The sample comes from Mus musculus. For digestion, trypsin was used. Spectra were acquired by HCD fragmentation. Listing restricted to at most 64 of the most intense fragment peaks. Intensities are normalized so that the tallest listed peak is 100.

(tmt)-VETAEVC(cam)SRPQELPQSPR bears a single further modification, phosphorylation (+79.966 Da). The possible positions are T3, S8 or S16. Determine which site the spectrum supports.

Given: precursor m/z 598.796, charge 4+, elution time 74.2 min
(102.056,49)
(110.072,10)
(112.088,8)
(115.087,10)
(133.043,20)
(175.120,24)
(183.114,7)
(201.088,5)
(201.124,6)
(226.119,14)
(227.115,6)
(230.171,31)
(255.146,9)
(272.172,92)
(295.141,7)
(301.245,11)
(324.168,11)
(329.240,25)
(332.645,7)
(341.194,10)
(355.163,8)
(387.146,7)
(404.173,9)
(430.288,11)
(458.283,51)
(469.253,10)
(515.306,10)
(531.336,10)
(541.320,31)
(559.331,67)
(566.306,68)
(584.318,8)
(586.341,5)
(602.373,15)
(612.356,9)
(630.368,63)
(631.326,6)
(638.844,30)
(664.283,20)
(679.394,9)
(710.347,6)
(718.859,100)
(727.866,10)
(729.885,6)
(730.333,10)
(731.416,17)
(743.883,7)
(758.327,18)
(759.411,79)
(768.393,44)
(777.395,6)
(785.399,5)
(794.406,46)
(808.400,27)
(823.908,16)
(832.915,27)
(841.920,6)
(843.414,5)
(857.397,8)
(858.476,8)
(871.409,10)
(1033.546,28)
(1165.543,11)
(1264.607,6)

The modification must be on S16, not on S8, to fit y(5) at 664.283, b(11)++ at 743.883 and b(12)++ at 808.400. A modification at S16 accounts for b(3) at 559.331, b(4) at 630.368 and b(5) at 759.411, whereas one at T3 does not. The site of modification is S16; the peptide is (tmt)-VETAEVC(cam)SRPQELPQS(ph)PR.

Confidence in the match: 99%
Peak assignments:
mz,ion
102.056,E immonium
112.088,R-NH3 immonium
133.043,C(cam) immonium
175.120,y(1)
201.088,int(AE)
226.119,int(PQ)
230.171,cleaved tag
255.146,y(2)-NH3
272.172,y(2)
301.245,a(1)
329.240,b(1)
332.645,y(5)++
341.194,y(3)-H3PO4
355.163,int(PQE)
404.173,int(C(cam)SR)
430.288,a(2)
458.283,b(2)
469.253,y(4)-H3PO4
531.336,a(3)
541.320,b(3)-H2O
559.331,b(3)
566.306,y(5)-H3PO4
602.373,a(4)
612.356,b(4)-H2O
630.368,b(4)
631.326,b(9)++
638.844,y(11)-H3PO4++
664.283,y(5)
679.394,y(6)-H3PO4
718.859,y(12)-H3PO4++
731.416,a(5)
743.883,b(11)++
759.411,b(5)
768.393,y(13)-H3PO4++
808.400,b(12)++
832.915,y(14)-H3PO4++
858.476,b(6)
1033.546,y(9)-H3PO4